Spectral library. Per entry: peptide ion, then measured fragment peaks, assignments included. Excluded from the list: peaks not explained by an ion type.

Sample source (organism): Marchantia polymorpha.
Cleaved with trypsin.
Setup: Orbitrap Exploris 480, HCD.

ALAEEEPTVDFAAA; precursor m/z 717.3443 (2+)
120.081 999 F immonium
143.081 133 y2-18
157.133 228 a2
161.092 286 y2
171.113 51 PT-28 internal
173.092 26 AE-28 internal
181.097 30 PT-18 internal
185.128 242 b2
191.118 30 FA-28 internal
199.107 40 PT internal
201.087 101 AE internal
215.102 34 VD internal
219.112 60 FA internal
232.129 32 y3
235.107 76 DF-28 internal
241.082 40 EE-18 internal
256.165 97 b3
259.092 54 EE internal
263.103 90 DF internal
280.166 39 PTV-18 internal
298.176 27 PTV internal
330.129 71 AEE internal
334.139 109 DFA internal
385.209 58 b4
413.202 353 PTVD internal
459.172 30 AEEE internal
514.253 77 b5
560.271 43 PTVDF internal
615.298 33 a6
625.279 29 b6-18
631.308 38 PTVDFA internal
643.292 230 b6
823.378 61 b8-18
841.393 66 b8
922.452 53 b9-18
940.459 49 b9
1037.476 40 b10-18
1055.488 262 b10
1202.559 37 b11
Probability correct: 99%

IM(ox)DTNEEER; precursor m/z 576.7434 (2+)
175.119 184 y1
197.128 122 b2-64
199.071 49 DT-18 internal
217.081 36 DT internal
261.127 103 b2
263.070 107 M(ox)D internal
304.161 160 y2
376.153 80 b3
433.204 130 y3
544.745 123 prec-64(2+)
562.245 57 y4
676.288 183 y5
777.336 354 y6
875.345 55 y7-17
892.362 999 y7
975.402 285 y8-64
1039.399 273 y8
Probability correct: 99%

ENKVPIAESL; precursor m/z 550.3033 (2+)
132.102 682 y1
201.123 259 y2-18
219.134 999 y2
226.082 115 b2-18
244.093 111 b2
270.108 65 AES-18 internal
282.181 171 PIA internal
288.119 95 AES internal
354.177 98 b3-18
372.188 111 b3
401.203 67 y4-18
411.223 232 PIAE internal
453.245 441 b4-18
471.256 286 b4
498.255 93 PIAES internal
629.350 112 y6
663.382 162 b6-18
734.418 149 b7-18
752.428 73 b7
863.464 60 b8-18
Probability correct: 99%